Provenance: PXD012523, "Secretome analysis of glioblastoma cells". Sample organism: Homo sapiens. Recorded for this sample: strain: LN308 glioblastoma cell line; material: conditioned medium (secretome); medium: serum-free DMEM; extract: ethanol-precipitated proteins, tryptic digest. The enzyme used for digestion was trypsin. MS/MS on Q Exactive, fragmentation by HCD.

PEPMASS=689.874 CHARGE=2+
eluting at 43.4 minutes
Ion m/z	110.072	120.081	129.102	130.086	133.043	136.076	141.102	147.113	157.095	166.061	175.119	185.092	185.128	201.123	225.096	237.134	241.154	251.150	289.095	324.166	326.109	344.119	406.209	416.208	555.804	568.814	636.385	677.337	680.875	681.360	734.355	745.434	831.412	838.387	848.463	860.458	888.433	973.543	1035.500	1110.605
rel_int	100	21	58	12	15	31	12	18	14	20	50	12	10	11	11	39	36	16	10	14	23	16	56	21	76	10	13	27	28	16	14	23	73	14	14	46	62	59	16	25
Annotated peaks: 110.07 imm(H) | 175.12 y1 | 241.15 a2 | 251.15 LH internal | 344.12 DNN internal | 406.21 b3 | 555.80 y9++ | 680.88 parent-H2O++ | 681.36 parent-NH3++ | 745.43 y6 | 860.46 y7 | 973.54 y8 | 1110.61 y9
Possible sequences:
  [Delta:H(2)C(2)]-ELHLDNNKLTR, 80%